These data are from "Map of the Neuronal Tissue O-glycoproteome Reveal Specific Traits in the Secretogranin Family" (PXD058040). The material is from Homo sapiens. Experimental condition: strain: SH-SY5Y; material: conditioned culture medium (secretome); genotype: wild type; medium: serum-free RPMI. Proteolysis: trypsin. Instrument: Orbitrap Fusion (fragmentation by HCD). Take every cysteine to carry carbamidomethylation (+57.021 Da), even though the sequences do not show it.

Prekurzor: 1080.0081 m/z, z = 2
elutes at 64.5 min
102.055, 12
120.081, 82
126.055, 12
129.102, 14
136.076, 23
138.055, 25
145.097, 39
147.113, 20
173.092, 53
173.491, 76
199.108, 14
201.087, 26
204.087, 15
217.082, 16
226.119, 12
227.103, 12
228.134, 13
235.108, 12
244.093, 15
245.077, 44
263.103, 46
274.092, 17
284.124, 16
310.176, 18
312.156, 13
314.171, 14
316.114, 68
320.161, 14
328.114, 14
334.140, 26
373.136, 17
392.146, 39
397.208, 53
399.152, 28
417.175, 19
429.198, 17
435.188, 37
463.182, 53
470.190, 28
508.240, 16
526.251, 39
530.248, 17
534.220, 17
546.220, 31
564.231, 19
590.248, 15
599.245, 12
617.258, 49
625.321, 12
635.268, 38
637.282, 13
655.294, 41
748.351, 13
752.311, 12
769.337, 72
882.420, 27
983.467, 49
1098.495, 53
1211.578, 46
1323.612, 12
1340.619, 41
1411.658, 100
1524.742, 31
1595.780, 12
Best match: TAFDEAIAELDTLNEESYK
Assignment confidence: 99%
Mods: none
Chemical formula: C94H143N21O37
Precursor mass error: +2.9 ppm
Intensity explained: 80%
Backbone bonds with an ion: 17 of 18
Source protein: 14-3-3 protein beta/alpha (YWHAB, P31946)
Observed mass: 2158.002 Da
Stretches of unproven order: T1-A2
Marked peaks: 147.113 y1+, 310.176 y2+, 397.208 y3+, 526.251 y4+, 655.294 y5+, 769.337 y6+, 882.420 y7+, 983.467 y8+, 1098.495 y9+, 1211.578 y10+, 1340.619 y11+, 1411.658 y12+, 1524.742 y13+, 1595.780 y14+, 173.092 b2+, 320.161 b3+, 435.188 b4+, 564.231 b5+, 635.268 b6+, 748.351 b7+, 129.102 y1-H2O+, 508.240 y4-H2O+, 637.282 y5-H2O+, 752.311 y6-NH3+, 417.175 b4-H2O+, 546.220 b5-H2O+, 617.258 b6-H2O+, 145.097 a2+, 201.087 internal-EA, 217.082 internal-DT, 228.134 internal-LN, 235.108 internal-FD-CO, 244.093 internal-NE, 245.077 internal-DE, 263.103 internal-FD, 314.171 internal-EAI, 316.114 internal-DEA, 334.140 internal-AFD, 373.136 internal-NEE, 392.146 internal-FDE, 429.198 internal-DEAI, 463.182 internal-AFDE, 102.055 imm E, 120.081 imm F, 136.076 imm Y